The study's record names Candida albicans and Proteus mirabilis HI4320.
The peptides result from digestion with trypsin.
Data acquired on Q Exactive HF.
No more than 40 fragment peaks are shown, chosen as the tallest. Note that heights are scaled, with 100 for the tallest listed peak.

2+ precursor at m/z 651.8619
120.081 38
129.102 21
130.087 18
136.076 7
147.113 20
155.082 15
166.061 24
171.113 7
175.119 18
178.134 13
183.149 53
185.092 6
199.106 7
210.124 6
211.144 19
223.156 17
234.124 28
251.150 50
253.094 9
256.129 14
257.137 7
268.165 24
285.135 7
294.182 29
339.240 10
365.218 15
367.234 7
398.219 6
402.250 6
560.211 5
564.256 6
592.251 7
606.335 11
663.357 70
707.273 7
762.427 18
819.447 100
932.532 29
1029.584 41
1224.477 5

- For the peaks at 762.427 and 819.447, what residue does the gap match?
  Delta = 57.020; match: glycine (G) (residue mass 57.021).

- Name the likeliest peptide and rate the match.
  ATTPLGVGGFGAVR
Estimated probability: 0.99
Alternatives: none found

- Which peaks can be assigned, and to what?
  120.081 is immonium F | 155.082 is b2-18 | 171.113 is internal LG | 175.119 is y1 | 183.149 is internal PL-28 | 199.106 is internal TP | 211.144 is internal PL | 256.129 is b3-18 | 268.165 is internal PLG | 367.234 is internal PLGV | 402.250 is y4 | 606.335 is y6 | 663.357 is y7 | 762.427 is y8 | 819.447 is y9 | 932.532 is y10 | 1029.584 is y11